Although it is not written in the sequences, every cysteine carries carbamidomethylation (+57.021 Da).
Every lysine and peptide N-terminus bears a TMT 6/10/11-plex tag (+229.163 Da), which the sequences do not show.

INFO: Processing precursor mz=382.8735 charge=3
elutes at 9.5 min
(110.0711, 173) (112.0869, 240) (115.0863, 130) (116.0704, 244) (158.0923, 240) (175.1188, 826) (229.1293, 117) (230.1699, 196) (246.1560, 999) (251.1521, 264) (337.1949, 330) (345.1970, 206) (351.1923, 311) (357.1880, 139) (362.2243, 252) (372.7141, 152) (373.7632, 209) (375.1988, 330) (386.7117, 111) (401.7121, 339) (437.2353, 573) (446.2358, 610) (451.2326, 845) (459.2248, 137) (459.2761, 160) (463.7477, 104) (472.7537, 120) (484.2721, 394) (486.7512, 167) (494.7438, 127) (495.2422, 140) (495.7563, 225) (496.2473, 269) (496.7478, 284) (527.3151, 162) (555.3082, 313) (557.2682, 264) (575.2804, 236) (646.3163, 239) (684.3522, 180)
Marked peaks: {"112.0869": "R-NH3 immonium", "158.0923": "y1-NH3", "175.1188": "y1", "229.1293": "y2-NH3", "230.1699": "tag ion", "246.1560": "y2", "251.1521": "b2++", "345.1970": "b1", "351.1923": "b4++", "357.1880": "y3-H2O", "375.1988": "y3", "386.7117": "b5++", "401.7121": "y7++", "446.2358": "y4", "451.2326": "b6++", "484.2721": "b2-NH3", "486.7512": "b7++", "555.3082": "b3-NH3", "557.2682": "y5-H2O", "575.2804": "y5", "646.3163": "y6", "684.3522": "b4-NH3"}
Peptide: DRAEAEAR
Estimated confidence: 0.99
Modified residues: only the fixed ones | Formula: C43[13C]4H80N15[15N]O17 | Precursor error: -0.5 ppm | Share of listed intensity explained: 67% | Bonds covered: 7 of 7 | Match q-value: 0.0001 | Residues whose order the peaks leave open: none

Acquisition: Biological source: Mus musculus. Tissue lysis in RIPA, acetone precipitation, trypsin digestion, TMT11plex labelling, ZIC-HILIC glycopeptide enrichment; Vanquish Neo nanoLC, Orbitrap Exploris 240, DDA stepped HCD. Experimental condition: strain: C57BL/6N; sex: male and female mixed in TMT set. Cleaved with trypsin. Instrument used: Orbitrap Exploris 240. Fragmentation used: HCD.